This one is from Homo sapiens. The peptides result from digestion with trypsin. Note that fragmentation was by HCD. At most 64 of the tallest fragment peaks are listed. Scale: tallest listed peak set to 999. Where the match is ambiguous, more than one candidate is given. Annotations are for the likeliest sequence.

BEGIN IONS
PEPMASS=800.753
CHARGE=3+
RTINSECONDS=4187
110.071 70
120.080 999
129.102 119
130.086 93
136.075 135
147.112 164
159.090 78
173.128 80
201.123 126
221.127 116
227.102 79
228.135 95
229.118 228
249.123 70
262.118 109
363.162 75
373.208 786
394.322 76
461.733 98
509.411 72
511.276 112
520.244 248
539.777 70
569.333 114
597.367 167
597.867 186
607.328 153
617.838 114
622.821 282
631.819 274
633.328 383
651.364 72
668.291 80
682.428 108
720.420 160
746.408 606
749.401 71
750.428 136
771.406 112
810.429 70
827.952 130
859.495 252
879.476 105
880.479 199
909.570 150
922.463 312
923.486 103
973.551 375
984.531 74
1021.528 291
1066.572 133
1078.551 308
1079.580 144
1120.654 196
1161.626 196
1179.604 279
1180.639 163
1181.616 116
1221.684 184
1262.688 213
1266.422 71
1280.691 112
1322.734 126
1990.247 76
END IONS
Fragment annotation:
| m/z | ion |
|---|---|
| 147.112 | y(1) |
| 373.208 | y(3) |
| 520.244 | y(4) |
| 633.328 | y(5) |
| 746.408 | y(6) |
| 859.495 | y(7) |
| 973.551 | y(8) |
| 229.118 | b(2) |
| 607.328 | b(5) |
| 922.463 | b(8) |
| 461.733 | b(8)^2 |
| 1021.528 | b(9) |
| 511.276 | b(9)^2 |
| 1078.551 | b(10) |
| 539.777 | b(10)^2 |
| 1179.604 | b(11) |
| 129.102 | y(1)-18 |
| 130.086 | y(1)-17 |
| 569.333 | y(5)-64 |
| 631.819 | b(12)-18^2 |
| 201.123 | a(2) |
| 221.127 | TF-28 internal |
| 227.102 | PE internal |
| 228.135 | NL internal |
| 249.123 | TF internal |
| 262.118 | FN internal |
| 110.071 | immonium H |
| 120.080 | immonium F |
Suggested sequence: VEIQHLSDVGTTFNLILM(ox)PEK
Estimated confidence: near certain
Formula: C107H174N26O34S; Protein match: Cholesterol side-chain cleavage enzyme, mitochondrial (CYP11A1, P05108); Protein positions: 485-505; Organism: Homo sapiens; Precursor neutral mass: 2399.237 Da; Residues whose order the peaks leave open: V1-E2, I3-H5, L6-D8, T12-F13, P19-E20